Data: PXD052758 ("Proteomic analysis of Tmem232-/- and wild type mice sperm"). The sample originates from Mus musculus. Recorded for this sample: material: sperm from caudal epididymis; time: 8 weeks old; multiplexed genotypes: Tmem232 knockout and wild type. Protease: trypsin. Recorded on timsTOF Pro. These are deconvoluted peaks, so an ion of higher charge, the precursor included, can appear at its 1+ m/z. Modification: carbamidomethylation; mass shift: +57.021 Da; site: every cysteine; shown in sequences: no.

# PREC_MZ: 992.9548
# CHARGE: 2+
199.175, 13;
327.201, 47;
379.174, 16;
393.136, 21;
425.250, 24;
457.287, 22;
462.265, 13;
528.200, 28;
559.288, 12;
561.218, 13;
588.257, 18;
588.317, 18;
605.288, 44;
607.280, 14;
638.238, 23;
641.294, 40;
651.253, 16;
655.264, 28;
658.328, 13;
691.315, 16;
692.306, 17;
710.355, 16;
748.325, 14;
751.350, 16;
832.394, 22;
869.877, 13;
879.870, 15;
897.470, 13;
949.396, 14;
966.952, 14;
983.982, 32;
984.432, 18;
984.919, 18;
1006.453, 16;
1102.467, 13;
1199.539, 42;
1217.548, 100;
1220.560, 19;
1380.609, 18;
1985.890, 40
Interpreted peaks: 588.317 -> y4, 832.394 -> y6, 1006.453 -> y8, 1217.548 -> y10, 1380.609 -> y11, 748.325 -> y12++, 327.201 -> b3, 605.288 -> b5, 1199.539 -> y10-H2O, 588.257 -> b5-NH3, 984.432 -> precursor-NH3++, 393.136 -> internal-NYD
Best hit: VINYDYPNSSEDYIHR
Probability: 90%
PTMs: none
Chemical formula: C88H125N23O30
Calculated mass: 1983.8963 Da
Matched intensity: 41%
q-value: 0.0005
From protein: Probable ATP-dependent RNA helicase DDX5 (Ddx5, Q61656)
Residues: 413-428
Species: Mus musculus
Precursor neutral mass: 1983.895 Da
Termini: one end was not made by the enzyme